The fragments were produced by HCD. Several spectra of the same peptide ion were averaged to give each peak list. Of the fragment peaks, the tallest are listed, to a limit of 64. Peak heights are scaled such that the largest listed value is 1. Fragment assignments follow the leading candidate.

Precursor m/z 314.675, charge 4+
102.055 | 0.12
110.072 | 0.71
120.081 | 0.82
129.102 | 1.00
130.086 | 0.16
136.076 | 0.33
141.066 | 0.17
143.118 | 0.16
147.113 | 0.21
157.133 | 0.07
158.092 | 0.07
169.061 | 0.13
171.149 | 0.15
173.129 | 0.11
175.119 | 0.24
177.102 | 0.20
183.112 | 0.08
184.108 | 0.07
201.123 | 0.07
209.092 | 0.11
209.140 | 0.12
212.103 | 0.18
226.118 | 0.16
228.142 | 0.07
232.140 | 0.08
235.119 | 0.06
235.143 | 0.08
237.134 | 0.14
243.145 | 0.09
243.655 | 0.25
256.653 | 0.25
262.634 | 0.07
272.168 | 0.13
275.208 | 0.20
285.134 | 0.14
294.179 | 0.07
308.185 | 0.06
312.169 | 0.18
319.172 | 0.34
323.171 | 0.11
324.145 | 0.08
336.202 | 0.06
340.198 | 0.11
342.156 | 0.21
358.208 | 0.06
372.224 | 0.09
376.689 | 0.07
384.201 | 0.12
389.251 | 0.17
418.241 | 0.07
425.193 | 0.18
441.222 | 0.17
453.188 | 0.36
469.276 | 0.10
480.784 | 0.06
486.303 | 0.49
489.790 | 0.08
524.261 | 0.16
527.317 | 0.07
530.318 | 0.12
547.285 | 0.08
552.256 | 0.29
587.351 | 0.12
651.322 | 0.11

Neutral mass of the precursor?
That works out to 1254.671 Da: (m/z − 1.00728) × 4.

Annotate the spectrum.
- y1, 147.113
- y2, 275.208
- y3, 389.251
- y4, 486.303
- y4++, 243.655
- y5, 587.351
- y5++, 294.179
- y8+++, 308.185
- y1-H2O, 129.102
- y1-NH3, 130.086
- y3-NH3, 372.224
- y4-NH3, 469.276
- y4-NH3++, 235.143
- b2-H2O, 169.061
- b4-H2O, 453.188
- b5-H2O, 552.256
- b6-H2O, 651.322
- b7-H2O++, 376.689
- a1, 102.055
- int VT-CO, 173.129
- int VT-H2O, 183.112
- int PN-CO, 184.108
- int VT, 201.123
- int HV-CO, 209.140
- int PN, 212.103
- int HV, 237.134
- int NK, 243.145
- int FH, 285.134
- int HVV, 336.202
- int PNK, 340.198
- int GFH, 342.156
- int FHV, 384.201
- int GFHV, 441.222
- H immonium, 110.072
- F immonium, 120.081

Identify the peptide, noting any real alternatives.
1. EGFHVVTPNKK	99%

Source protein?
Bifunctional aspartokinase/homoserine dehydrogenase 1 (thrA, P00561), residues 570 to 580.